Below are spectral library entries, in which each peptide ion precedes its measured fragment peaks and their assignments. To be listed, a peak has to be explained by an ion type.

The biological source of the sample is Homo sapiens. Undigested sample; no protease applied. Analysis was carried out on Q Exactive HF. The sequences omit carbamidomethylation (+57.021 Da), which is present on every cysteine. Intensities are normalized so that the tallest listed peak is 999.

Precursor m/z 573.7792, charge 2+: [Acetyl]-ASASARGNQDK
(84.081 24)[imm. K-17] (129.102 38)[y1-18] (130.086 11)[y1-17] (147.113 25)[y1] (183.076 11)[b2-18] (201.087 20)[b2] (254.113 25)[b3-18] (262.140 18)[y2] (272.124 13)[b3] (438.219 16)[y8^2]
(473.739 26)[y9^2] (517.253 50)[y10^2] (565.267 21)[parent-17^2] (586.295 12)[b6] (757.357 14)[b8] (788.405 26)[y7] (857.426 17)[y8-18] (858.410 38)[y8-17] (875.432 41)[y8] (885.419 23)[b9]
(946.469 15)[y9] (1000.436 39)[b10] (1146.550 999)[parent]
ID confidence: almost certain